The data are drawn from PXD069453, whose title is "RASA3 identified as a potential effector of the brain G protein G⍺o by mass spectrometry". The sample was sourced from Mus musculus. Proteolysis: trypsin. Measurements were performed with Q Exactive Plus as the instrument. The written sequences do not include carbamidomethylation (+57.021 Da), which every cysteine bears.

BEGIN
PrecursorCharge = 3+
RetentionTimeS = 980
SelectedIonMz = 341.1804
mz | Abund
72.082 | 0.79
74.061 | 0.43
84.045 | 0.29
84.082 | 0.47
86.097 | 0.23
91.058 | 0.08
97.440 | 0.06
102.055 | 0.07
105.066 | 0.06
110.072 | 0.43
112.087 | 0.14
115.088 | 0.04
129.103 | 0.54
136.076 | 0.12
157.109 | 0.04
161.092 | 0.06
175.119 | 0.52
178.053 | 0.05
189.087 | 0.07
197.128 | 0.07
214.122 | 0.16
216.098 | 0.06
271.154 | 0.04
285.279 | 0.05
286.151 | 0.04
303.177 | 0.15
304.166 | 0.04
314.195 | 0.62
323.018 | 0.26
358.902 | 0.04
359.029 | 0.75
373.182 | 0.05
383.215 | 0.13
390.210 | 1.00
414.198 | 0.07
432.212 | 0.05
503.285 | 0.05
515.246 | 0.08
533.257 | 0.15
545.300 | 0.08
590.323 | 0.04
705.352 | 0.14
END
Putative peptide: TSKDTVSQR - 99%
PTMs: none; Calculated mass: 1020.5200 Da; Share of listed intensity explained: 54%; Bonds covered: 7 of 8; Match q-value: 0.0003; Protein: AP-2 complex subunit alpha-2 (Ap2a2, P17427); Position in protein: 921-929; Protein's organism: Mus musculus; Observed mass: 1020.519 Da; Order not fixed by the main ion series: T1-S2
Peak identities:
m/z 72.082: imm V
m/z 74.061: a1
m/z 84.045: imm Q-NH3
m/z 84.082: imm K-NH3
m/z 112.087: imm R-NH3
m/z 157.109: y1-H2O
m/z 161.092: a2
m/z 175.119: y1
m/z 189.087: b2
m/z 216.098: int SQ
m/z 286.151: y2-NH3
m/z 303.177: y2
m/z 373.182: y3-NH3
m/z 390.210: y3
m/z 414.198: b4-H2O
m/z 432.212: b4
m/z 515.246: b5-H2O
m/z 533.257: b5
m/z 590.323: y5
m/z 705.352: y6